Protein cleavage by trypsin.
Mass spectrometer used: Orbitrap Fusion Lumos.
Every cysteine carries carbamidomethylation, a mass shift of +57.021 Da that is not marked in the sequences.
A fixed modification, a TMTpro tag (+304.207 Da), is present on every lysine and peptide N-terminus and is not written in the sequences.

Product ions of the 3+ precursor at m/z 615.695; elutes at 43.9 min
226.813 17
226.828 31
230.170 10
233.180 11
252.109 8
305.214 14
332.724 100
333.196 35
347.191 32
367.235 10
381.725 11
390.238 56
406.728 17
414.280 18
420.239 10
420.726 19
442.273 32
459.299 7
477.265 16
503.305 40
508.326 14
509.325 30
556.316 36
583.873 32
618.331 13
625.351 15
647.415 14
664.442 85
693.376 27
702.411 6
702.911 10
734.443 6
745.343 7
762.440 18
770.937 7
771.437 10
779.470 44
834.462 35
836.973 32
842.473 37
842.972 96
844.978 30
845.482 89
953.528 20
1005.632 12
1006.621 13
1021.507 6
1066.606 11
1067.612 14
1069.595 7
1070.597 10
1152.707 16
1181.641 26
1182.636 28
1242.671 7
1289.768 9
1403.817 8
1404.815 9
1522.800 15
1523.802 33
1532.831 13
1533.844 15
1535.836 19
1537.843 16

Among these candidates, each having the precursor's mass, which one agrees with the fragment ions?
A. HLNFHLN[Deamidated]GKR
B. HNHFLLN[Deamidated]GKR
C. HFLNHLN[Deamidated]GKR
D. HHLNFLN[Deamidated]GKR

Answer: B

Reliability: 0.99
Identified fragments: internal NH = 252.11 | whole tag = 305.21 | y3^2 = 332.72 | b3^2 = 347.19 | y4-NH3^2 = 381.73 | y4^2 = 390.24 | a1 = 414.28 | b4^2 = 420.73 | b1 = 442.27 | b5^2 = 477.27 | b2 = 556.32 | y3-NH3 = 647.42 | y3 = 664.44 | b3 = 693.38 | y9^2 = 702.41 | y9^2 M+1 = 702.91 | y4-NH3 = 762.44 | y4 = 779.47 | b5 = 953.53 | y6 = 1005.63 | b6 = 1066.61 | b6 M+1 = 1067.61 | y7 = 1152.71 | b7 = 1181.64 | b7 M+1 = 1182.64 | y8 = 1289.77 | y9 = 1403.82 | y9 M+1 = 1404.82